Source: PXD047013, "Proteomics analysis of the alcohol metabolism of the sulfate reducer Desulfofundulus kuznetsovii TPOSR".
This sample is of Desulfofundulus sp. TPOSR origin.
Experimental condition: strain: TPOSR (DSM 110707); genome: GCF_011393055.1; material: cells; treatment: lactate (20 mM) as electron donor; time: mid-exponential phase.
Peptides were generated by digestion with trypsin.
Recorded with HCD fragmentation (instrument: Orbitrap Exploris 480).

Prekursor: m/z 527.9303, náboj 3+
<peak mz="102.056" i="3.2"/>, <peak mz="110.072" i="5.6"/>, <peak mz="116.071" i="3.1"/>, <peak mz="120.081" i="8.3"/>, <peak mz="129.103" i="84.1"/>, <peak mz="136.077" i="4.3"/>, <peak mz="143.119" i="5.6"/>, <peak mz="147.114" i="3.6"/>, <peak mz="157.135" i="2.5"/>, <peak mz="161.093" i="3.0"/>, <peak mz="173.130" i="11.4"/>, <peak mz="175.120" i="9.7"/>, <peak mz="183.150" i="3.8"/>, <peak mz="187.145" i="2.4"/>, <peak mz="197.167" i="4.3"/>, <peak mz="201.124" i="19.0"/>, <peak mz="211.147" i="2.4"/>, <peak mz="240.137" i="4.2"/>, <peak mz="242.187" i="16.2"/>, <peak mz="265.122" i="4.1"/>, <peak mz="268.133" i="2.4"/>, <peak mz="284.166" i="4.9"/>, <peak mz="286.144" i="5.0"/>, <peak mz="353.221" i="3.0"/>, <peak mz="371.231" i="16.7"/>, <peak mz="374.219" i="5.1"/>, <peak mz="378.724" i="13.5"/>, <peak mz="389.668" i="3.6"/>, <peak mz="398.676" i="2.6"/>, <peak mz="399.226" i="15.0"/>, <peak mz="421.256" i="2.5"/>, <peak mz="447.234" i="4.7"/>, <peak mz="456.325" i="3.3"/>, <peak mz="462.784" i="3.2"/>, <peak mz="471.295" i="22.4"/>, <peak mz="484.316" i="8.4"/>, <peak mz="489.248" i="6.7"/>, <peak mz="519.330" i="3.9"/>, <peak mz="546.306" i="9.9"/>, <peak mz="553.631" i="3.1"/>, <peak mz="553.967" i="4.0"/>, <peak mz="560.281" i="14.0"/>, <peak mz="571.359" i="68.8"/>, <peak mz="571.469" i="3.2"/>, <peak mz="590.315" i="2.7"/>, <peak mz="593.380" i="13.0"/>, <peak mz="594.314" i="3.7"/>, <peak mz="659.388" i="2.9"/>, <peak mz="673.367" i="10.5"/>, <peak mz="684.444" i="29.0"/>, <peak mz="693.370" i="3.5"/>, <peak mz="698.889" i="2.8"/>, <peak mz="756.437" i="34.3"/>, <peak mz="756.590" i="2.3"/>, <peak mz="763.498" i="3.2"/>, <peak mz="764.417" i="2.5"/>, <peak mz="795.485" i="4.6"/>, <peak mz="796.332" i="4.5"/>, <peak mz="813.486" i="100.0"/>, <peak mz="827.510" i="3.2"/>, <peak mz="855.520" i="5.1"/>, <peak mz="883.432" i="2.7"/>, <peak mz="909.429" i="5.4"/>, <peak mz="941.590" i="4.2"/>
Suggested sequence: FRDM(ox)ETILADAQR
Confidence in the match: very likely, 90%
Mods: oxidation on M4 | Calculated mass: 1580.7617 Da | Mass error: +4.7 ppm | Bonds covered: 6 of 12 | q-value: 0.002 | Order not fixed by the main ion series: F1-T6, A11-Q12
Explained peaks: imm. E 102.056, imm. F 120.081, y1 175.120, y3 374.219, b6-H2O++ 389.668, b6++ 398.676, y4 489.248, y5 560.281, y6 673.367, b6 796.332, b7 909.429